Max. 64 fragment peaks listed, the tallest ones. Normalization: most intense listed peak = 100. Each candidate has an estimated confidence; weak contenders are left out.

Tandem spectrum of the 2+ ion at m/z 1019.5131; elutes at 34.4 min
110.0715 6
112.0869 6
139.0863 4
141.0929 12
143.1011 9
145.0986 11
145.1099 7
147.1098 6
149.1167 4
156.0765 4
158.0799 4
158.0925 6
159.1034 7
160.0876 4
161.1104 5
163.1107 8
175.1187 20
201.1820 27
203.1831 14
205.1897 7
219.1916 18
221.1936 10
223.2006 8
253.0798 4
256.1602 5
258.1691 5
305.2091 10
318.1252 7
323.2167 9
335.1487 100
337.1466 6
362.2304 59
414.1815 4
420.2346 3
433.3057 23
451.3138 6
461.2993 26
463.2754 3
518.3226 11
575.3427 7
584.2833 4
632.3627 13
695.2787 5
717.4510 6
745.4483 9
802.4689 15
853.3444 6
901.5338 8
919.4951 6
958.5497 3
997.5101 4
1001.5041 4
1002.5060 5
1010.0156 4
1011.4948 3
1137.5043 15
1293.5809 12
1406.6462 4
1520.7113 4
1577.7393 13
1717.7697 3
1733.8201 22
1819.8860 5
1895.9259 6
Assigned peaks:
y1	175.1187
y2	335.1487
y6	695.2787
y8	853.3444
y12	1137.5043
y14	1293.5809
y15	1406.6462
y17	1520.7113
y18	1577.7393
b1	362.2304
b2	461.2993
b3	518.3226
b4	575.3427
b5	632.3627
b6	745.4483
b7	802.4689
b8	901.5338
b9	958.5497
y1-NH3	158.0925
y2-NH3	318.1252
a2	433.3057
a6	717.4510
immonium R-NH3	112.0869
whole tag	305.2091
Top candidate: [+304.2054]-GVGGGLGVGGGLGTGTSDC[+57.0215]R
Confidence: secure
Mods: an iTRAQ 8-plex tag on the N-terminus and carbamidomethylation on C19 | Formula: C75[13C]7H140N27[15N]O30S | Explained intensity: 57% | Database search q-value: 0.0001 | Cleavage: one end was not made by the enzyme | Residues whose order the peaks leave open: G10-L12, G13-T14, G15-D18

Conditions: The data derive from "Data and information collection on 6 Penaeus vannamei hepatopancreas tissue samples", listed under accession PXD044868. The sample analysed here came from Penaeus vannamei. Sample conditions: material: hepatopancreas; treatment: white spot syndrome virus infection; time: 12 h post infection. Digestion was done with trypsin. Spectra were acquired on Q Exactive HF.